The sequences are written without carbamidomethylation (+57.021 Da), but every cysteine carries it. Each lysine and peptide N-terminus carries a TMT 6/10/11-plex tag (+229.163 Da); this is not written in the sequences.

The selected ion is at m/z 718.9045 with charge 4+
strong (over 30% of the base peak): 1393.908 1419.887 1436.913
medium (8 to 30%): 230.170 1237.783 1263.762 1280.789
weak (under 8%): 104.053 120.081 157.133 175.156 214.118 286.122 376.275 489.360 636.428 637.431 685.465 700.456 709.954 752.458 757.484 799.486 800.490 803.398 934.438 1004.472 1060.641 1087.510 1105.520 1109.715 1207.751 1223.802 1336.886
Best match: GQLISSPTFNAPAALFGEAAPQVK
How sure: 0.60
Could also be: EFLPSCSSLYTDITVLRTAIK (confidence 0.10)
The evidence is split between these peptides.
Precursor neutral mass: 2871.589 Da
Matched peaks under the best match: 120.081 [imm. F]; 230.170 [cleaved tag]; 376.275 [y1]; 700.456 [y4]

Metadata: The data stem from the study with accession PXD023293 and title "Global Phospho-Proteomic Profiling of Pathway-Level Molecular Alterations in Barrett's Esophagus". The sample analysed here came from Homo sapiens. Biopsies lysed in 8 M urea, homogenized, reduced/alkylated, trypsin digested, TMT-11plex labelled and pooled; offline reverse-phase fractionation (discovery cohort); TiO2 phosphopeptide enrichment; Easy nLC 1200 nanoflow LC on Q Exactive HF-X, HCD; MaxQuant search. Sample conditions: material: esophageal biopsy; multiplexed: Barrett's esophagus, paired adjacent normal and non-Barrett's control biopsies. Protease used: trypsin. Data acquired on Q Exactive HF-X. The peak lists were processed by MaxQuant, which moves fragments of known charge to their 1+ m/z.